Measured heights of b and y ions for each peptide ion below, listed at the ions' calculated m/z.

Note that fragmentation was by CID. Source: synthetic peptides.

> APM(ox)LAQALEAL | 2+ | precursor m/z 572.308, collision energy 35
203.139=29 "y2"
332.182=21 "y3"
429.217=12 "b4"
445.266=12 "y4"
500.254=53 "b5"
516.303=100 "y5"
628.312=74 "b6"
644.361=44 "y6"
699.349=18 "b7"
715.398=9 "y7"
812.433=59 "b8"
941.476=97 "b9"
1012.513=50 "b10"

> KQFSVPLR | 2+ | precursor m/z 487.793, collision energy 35
175.119=22 "y1"
242.666=2 "y4(2+)"
246.134=2 "b4(2+)"
257.161=7 "b2"
286.182=3 "y5(2+)"
288.203=3 "y2"
295.668=2 "b5(2+)"
359.716=3 "y6(2+)"
385.256=45 "y3"
400.737=4 "b7(2+)"
404.229=10 "b3"
423.745=9 "y7(2+)"
571.356=30 "y5"
590.330=9 "b5"
687.382=1 "b6"
718.425=100 "y6"
800.466=7 "b7"
846.483=100 "y7"

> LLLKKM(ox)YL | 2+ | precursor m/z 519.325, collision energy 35
227.175=37 "b2"
295.165=13 "y2"
340.259=7 "b3"
349.699=3 "y5(2+)"
372.246=2 "b6(2+)"
406.241=73 "y6(2+)"
442.201=5 "y3"
453.778=32 "b7(2+)"
462.783=100 "y7(2+)"
468.354=2 "b4"
570.296=18 "y4"
596.449=7 "b5"
698.391=32 "y5"
743.485=9 "b6"
811.475=69 "y6"
906.548=3 "b7"
924.559=6 "y7"

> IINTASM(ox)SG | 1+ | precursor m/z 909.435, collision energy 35
310.107=3 "y3"
341.218=3 "b3"
397.139=18 "y4"
442.266=10 "b4"
468.176=23 "y5"
513.303=61 "b5"
569.224=40 "y6"
600.335=23 "b6"
683.266=91 "y7"
747.371=97 "b7"
796.351=3 "y8"
834.403=100 "b8"